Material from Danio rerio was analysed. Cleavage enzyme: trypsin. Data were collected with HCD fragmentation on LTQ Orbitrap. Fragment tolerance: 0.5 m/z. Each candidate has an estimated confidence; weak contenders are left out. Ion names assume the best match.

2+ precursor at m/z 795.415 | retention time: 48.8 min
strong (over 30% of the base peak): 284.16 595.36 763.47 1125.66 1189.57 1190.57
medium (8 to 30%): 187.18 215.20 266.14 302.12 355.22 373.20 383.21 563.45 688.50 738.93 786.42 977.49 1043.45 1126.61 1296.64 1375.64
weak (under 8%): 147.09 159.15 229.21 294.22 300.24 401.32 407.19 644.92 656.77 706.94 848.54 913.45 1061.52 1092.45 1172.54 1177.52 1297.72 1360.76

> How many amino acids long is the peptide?
14 residues.

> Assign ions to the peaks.
- y1, 147.09
- a2, 187.18
- b2, 215.20
- b3-H2O, 284.16
- y2, 294.22
- b3, 302.12
- a4, 373.20
- b4-H2O, 383.21
- b4, 401.32
- y3, 407.19
- y10++ or b6-H2O, 595.36
- y11++, 644.92
- y12++, 688.50
- y13++, 738.93
- precursor-H2O++, 786.42
- y7, 848.54
- y8, 977.49
- y9, 1092.45
- y10-NH3, 1172.54
- y10, 1189.57
- y10 13C, 1190.57
- b12, 1296.64
- b12 13C, 1297.72
- y12, 1375.64

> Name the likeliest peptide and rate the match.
{"LTSVPDEGREVLM[Oxidation]K": "99%"}

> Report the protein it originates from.
Apolipoprotein Bb, tandem duplicate 1 isoform X1 (apobb.1, A0A8M2B7H0), residues 514 to 527.